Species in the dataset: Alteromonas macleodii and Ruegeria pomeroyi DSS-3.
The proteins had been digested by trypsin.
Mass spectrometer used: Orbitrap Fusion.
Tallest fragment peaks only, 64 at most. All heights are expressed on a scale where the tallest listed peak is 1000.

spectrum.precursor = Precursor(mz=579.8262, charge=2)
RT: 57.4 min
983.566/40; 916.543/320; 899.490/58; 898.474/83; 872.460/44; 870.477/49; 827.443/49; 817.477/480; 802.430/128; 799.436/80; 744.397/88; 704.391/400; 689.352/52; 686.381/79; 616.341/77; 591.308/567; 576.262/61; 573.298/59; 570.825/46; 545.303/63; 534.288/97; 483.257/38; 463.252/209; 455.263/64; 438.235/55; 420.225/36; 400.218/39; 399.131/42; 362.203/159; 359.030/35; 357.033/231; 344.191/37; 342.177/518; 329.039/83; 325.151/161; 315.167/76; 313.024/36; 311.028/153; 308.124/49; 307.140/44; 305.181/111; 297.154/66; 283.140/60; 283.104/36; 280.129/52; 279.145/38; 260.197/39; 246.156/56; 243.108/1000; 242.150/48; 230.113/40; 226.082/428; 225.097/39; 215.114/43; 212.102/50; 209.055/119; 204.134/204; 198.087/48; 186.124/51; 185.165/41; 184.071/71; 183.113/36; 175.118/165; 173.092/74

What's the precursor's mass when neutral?
Taking the proton mass 1.00728 off the m/z and then multiplying by 2 gives 1157.638 Da.

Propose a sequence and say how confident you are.
NQVLLGATGTGK
Confidence: confident, 99%

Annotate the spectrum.
243.11 is b2, 591.31 is y7, 342.18 is b3, 817.48 is y9, 226.08 is b2-NH3, 704.39 is y8, 916.54 is y10, 463.25 is y5, 204.13 is y2, 325.15 is b3-NH3, 362.20 is y4, 305.18 is y3, 534.29 is y6, 686.38 is y8-H2O, 455.26 is b4, 573.30 is y7-H2O, 438.24 is b4-NH3, 186.12 is y2-H2O, 212.10 is GAT-H2O internal, 242.15 is LGA internal, 570.83 is p-H2O++, 215.11 is a2, 230.11 is GAT internal, 225.10 is b2-H2O, 344.19 is y4-H2O
Another precursor seems to contribute: TALQQAGIEAR, charge 2, m/z 579.32; its peaks: 173.09 is b2, 175.12 is y1, 246.16 is y2, 545.30 is y5, 616.34 is y6, 744.40 is y7, 872.46 is y8